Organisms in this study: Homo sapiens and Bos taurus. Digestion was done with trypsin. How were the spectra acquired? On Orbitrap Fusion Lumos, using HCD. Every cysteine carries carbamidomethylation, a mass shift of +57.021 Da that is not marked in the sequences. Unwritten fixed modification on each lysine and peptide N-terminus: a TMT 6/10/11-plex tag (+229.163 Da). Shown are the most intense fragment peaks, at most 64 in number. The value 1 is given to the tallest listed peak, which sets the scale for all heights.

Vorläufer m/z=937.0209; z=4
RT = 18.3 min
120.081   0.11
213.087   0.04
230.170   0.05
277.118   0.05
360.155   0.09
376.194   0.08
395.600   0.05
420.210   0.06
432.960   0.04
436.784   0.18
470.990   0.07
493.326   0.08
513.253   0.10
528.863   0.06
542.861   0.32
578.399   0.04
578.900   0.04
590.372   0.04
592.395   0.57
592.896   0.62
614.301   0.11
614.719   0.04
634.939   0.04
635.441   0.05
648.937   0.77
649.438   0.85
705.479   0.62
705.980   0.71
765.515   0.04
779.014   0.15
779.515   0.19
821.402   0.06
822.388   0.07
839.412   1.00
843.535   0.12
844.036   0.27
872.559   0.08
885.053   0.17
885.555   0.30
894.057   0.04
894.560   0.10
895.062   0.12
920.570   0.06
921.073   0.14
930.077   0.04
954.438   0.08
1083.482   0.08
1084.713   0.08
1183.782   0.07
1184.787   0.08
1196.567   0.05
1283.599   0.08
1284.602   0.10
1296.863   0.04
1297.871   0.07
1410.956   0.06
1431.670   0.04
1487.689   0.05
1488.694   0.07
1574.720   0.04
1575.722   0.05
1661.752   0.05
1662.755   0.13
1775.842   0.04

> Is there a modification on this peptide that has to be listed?
No reportable modification.

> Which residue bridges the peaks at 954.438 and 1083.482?
Taking the difference yields 129.044, in agreement with glutamate (E), residue mass 129.043.

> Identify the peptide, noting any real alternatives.
1. AVKDLVVLLFETALLSSGFSLEDPQTHSNR, 99%

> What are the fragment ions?
- y7, 839.41
- b8(2+) 13C, 649.44
- b8(2+), 648.94
- b9(2+) 13C, 705.98
- b9(2+), 705.48
- b7(2+) 13C, 592.90
- b7(2+), 592.40
- b6(2+), 542.86
- b12-H2O(2+) 13C, 885.56
- b10(2+) 13C, 779.52
- b4(2+), 436.78
- b12-H2O(2+), 885.05
- b10(2+), 779.01
- b11(2+), 843.54
- immonium F, 120.08
- y5, 614.30
- y11 13C, 1284.60
- y4, 513.25
- b6, 1084.71
- b7 13C, 1184.79
- b5(2+), 493.33
- b4, 872.56
- y9, 1083.48
- y8, 954.44
- y3, 376.19
- y11, 1283.60
- y13 13C, 1488.69
- b7, 1183.78
- y7-NH3, 822.39
- b8 13C, 1297.87
- y7(2+), 420.21
- b13-H2O(2+), 920.57
- y7-H2O, 821.40
- intact tag, 230.17
- y14 13C, 1575.72
- internal FE, 277.12
- y13, 1487.69
- y10, 1196.57
- y15, 1661.75
- b12(2+), 894.06
- b8, 1296.86
- y14, 1574.72
- internal DP, 213.09

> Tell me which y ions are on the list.
y3, y4, y5, y7, y8, y9, y10, y11, y13, y14 and y15.

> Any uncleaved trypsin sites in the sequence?
The number of missed sites is 1: after K3.

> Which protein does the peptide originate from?
Heat shock protein HSP 90-beta (HSP90AB1, P08238, Homo sapiens), residues 650 to 679; the same sequence is also encoded elsewhere (other genes: 1).